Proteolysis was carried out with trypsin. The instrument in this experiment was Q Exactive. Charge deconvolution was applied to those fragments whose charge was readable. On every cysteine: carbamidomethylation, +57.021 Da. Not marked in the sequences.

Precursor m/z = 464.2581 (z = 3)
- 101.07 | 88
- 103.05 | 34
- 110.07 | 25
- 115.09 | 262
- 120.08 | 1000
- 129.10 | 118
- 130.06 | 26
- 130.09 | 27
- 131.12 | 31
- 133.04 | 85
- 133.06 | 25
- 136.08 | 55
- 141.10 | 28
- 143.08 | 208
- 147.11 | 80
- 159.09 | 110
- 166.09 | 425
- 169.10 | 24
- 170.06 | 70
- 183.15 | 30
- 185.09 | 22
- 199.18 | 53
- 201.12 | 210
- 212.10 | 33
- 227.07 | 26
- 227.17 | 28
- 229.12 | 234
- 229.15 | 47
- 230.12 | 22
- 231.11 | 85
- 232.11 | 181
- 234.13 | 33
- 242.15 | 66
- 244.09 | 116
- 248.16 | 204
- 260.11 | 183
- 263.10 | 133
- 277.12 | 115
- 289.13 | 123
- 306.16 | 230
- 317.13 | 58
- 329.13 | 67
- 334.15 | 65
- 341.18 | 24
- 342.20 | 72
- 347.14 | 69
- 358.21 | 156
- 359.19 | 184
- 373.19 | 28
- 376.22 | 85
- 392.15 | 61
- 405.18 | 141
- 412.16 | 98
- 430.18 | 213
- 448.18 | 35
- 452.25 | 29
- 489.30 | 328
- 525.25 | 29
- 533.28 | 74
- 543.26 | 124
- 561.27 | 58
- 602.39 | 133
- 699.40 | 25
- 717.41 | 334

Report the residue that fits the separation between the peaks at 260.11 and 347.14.
The interval measures 87.03 and matches serine (S), residue mass 87.03.

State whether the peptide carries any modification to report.
No reportable modification.

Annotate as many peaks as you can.
- 147.11: y1 +K
- 248.16: y2 +T
- 376.22: y3 +Q
- 489.30: y4 +I
- 602.39: y5 +L
- 717.41: y6 +D
- 260.11: b2 +CV
- 347.14: b3 +S
- 561.27: b5 +TL
- 129.10: y1-H2O
- 130.09: y1-NH3
- 358.21: y3-H2O
- 359.19: y3-NH3
- 699.40: y6-H2O
- 329.13: b3-H2O
- 430.18: b4-H2O
- 543.26: b5-H2O
- 133.04: a1
- 232.11: a2
- 533.28: a5
- 342.20: int LLD
- 101.07: Q immonium

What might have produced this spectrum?
1. CVSTLLDLIQTK [0.99]

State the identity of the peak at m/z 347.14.
m/z 347.14 is b3: the first 3 residues (CVS), charge 1+.